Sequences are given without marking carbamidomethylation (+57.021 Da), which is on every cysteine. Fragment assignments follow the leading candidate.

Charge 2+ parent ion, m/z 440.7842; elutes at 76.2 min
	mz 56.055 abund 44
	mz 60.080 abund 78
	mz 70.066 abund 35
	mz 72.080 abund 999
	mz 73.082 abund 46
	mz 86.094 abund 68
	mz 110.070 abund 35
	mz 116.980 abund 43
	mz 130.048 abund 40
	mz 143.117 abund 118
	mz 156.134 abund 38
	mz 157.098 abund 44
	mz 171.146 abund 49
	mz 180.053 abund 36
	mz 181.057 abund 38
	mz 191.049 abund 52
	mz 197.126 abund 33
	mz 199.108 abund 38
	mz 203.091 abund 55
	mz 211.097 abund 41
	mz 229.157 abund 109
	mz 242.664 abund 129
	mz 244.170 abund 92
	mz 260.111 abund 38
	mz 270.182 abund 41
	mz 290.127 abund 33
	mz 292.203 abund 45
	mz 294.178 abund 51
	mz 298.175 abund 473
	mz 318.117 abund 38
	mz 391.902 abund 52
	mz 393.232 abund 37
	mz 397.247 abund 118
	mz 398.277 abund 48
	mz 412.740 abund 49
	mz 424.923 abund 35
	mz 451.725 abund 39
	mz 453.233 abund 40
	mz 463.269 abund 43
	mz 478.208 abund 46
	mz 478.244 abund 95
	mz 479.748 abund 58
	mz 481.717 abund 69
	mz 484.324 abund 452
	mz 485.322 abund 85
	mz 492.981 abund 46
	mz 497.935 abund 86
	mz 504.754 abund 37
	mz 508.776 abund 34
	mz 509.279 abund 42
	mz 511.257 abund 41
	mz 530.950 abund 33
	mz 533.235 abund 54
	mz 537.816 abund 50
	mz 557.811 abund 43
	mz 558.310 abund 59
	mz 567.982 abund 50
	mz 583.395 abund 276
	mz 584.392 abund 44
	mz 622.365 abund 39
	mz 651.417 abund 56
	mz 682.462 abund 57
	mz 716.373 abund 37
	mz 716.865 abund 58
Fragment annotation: immonium P 70.066, immonium V 72.080, immonium L/I 86.094, b2 199.108, y4^2 242.664, a3 270.182, y5^2 292.203, b3 298.175, b4 397.247, y7^2 398.277, y4 484.324, y5 583.395, y6 682.462
Possible identities:
  (fo)-GLVVPVLR (85%)
  something unlisted (15%)
Modified residues: formylation on the N-terminus
Monoisotopic mass: 879.5542 Da
Matched intensity: 52%
Bond coverage: 4 of 7
Neutral mass: 879.554 Da

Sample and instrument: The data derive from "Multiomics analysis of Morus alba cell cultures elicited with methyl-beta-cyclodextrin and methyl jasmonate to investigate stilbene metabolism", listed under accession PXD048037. Sample from Morus alba. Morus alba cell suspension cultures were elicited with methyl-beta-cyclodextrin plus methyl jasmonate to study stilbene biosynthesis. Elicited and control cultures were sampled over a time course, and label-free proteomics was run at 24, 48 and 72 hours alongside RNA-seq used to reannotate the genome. Conditions of this sample: material: suspension culture cells; extract: total protein, phenol extraction, tryptic digest. Digestion was done with trypsin. Run on 6550 iFunnel Q-TOF LC/MS, fragmented with CID.